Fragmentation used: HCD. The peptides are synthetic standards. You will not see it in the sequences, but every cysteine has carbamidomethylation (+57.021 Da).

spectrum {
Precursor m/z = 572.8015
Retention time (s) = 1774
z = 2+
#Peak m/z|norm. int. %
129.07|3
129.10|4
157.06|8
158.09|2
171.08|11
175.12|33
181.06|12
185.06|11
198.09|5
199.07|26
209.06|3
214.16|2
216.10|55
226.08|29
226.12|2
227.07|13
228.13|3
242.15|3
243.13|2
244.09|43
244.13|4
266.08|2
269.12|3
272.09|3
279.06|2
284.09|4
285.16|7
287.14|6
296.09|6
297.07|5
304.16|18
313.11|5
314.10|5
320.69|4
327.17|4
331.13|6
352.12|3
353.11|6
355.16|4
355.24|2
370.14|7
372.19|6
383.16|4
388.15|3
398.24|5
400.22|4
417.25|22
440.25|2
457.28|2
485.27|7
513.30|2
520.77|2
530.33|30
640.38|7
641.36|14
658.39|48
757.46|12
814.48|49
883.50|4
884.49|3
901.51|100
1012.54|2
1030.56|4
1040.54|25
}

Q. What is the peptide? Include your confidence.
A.
  NESGVQLIER	0.99

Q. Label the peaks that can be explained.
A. 901.51 is y_8, 216.10 is a_2, 814.48 is y_7, 658.39 is y_5, 244.09 is b_2, 175.12 is y_1, 530.33 is y_4, 226.08 is b_2-18, 417.25 is y_3, 304.16 is y_2, 641.36 is y_5-17, 227.07 is b_2-17, 757.46 is y_6, 285.16 is internal GVQ, 640.38 is y_5-18, 370.14 is b_4-18, 372.19 is internal SGVQ, 287.14 is y_2-17, 331.13 is b_3, 313.11 is b_3-18, 314.10 is b_3-17, 398.24 is internal GVQL, 320.69 is y_5-18(2+), 400.22 is y_3-17, 244.13 is internal SGV, 883.50 is y_8-18, 1030.56 is y_9, 242.15 is internal QL, 884.49 is y_8-17, 228.13 is internal VQ, 388.15 is b_4, 226.12 is internal SGV-18, 513.30 is y_4-17, 243.13 is internal IE, 1012.54 is y_9-18, 355.24 is internal QLI, 158.09 is y_1-17, 214.16 is internal QL-28

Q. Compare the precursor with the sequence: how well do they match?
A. From the calculated m/z, 572.8015, an error of 0.0 ppm follows.

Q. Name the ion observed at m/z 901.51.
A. At m/z 901.51 the ion is y_8, which denotes the last 8 residues (SGVQLIER), charge 1+.

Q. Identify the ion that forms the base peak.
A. At m/z 901.51: y_8, corresponding to the last 8 residues (SGVQLIER), charge 1+.

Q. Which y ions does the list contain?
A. y1, y2, y3, y4, y5, y6, y7, y8 and y9.